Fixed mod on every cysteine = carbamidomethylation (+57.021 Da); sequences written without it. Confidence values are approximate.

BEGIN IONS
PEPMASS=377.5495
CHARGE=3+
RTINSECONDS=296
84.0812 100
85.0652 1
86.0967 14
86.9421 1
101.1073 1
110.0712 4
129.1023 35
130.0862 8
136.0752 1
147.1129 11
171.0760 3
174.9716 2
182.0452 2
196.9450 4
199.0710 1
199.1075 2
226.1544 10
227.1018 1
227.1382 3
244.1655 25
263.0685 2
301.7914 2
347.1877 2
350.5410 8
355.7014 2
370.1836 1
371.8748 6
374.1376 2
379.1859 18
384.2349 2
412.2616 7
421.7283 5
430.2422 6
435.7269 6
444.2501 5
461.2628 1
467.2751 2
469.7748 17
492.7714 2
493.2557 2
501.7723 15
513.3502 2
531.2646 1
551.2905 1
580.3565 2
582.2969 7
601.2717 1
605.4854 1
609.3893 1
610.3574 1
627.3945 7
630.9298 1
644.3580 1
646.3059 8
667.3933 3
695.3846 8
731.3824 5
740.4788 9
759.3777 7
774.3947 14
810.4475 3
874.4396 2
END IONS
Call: KDM[Oxidation]LNRIPK
Estimated confidence: 99%
Mods: oxidation on M3; Precursor mass error: -1.0 ppm; Backbone bonds with an ion: 7 of 8; From protein: Vacuolar proton pump subunit B (SMACR_06242, A0A8S8ZRD6); Residues: 464-472; Organism: Sordaria macrospora
Fragment annotation:
  84.0812 Imm-K-NH3
  86.0967 Imm-L/I
  101.1073 a1
  129.1023 y1-H2O
  130.0862 y1-NH3
  147.1129 y1
  226.1544 y2-H2O
  227.1018 b2-NH3
  227.1382 y2-NH3
  244.1655 y2
  371.8748 p-NH3³⁺
  374.1376 b3-NH3
  379.1859 b6-NH3²⁺
  384.2349 int. LNR
  435.7269 b7-NH3²⁺
  469.7748 y8-CH4SO²⁺
  492.7714 b8²⁺
  493.2557 y8-NH3²⁺
  501.7723 y8²⁺
  513.3502 y4
  601.2717 b5-NH3
  627.3945 y5
  740.4788 y6
  774.3947 b6

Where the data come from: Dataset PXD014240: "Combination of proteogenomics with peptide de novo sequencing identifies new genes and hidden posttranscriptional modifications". The sample was obtained from Sordaria macrospora. Experimental condition: strain: R19027 (wild type); genotype: wild type; genome: PRJNA391581; material: mycelium; time: 7 days; medium: BMM liquid medium; method: trypsin digestion, pH 8. Proteolysis was carried out with trypsin.